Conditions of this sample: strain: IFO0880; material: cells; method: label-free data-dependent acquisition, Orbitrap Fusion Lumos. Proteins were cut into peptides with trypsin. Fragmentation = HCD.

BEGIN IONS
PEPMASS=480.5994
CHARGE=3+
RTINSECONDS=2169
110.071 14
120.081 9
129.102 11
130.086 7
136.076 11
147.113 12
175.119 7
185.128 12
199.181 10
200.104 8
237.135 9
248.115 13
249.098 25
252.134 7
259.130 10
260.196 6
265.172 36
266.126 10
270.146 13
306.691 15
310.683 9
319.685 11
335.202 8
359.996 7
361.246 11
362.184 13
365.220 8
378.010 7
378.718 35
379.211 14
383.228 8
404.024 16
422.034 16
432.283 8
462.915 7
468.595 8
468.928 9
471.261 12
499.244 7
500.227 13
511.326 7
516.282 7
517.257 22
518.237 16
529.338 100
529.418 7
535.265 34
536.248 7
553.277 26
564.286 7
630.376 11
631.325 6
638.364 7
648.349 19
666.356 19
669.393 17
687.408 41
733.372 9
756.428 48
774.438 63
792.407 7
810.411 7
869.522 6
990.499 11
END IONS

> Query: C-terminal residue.
K, lysine.

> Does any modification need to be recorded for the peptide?
No modification to report.

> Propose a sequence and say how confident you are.
QHISSLSGTPATLK
Conf.: 0.99

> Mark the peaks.
110.071 (imm. H), 129.102 (y1-H2O), 130.086 (y1-NH3), 147.113 (y1), 248.115 (b2-H2O), 249.098 (b2-NH3), 252.134 (internal TPA-H2O), 260.196 (y2), 265.172 (y5²⁺), 266.126 (b2), 270.146 (internal TPA), 306.691 (y6-H2O²⁺), 335.202 (y7-H2O²⁺), 361.246 (y3), 362.184 (b3-NH3), 378.718 (y8-H2O²⁺), 379.211 (b3), 383.228 (internal PATL), 432.283 (y4), 511.326 (y5-H2O), 529.338 (y5), 535.265 (b5-H2O), 536.248 (b5-NH3), 553.277 (b5), 630.376 (y6), 638.364 (a6), 648.349 (b6-H2O), 666.356 (b6), 669.393 (y7-H2O), 687.408 (y7), 756.428 (y8-H2O), 774.438 (y8), 792.407 (b8-H2O), 810.411 (b8), 869.522 (y9-H2O), 990.499 (b10-H2O)

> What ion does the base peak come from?
That peak, m/z 529.338, is y5: the last 5 residues (PATLK), charge 1+.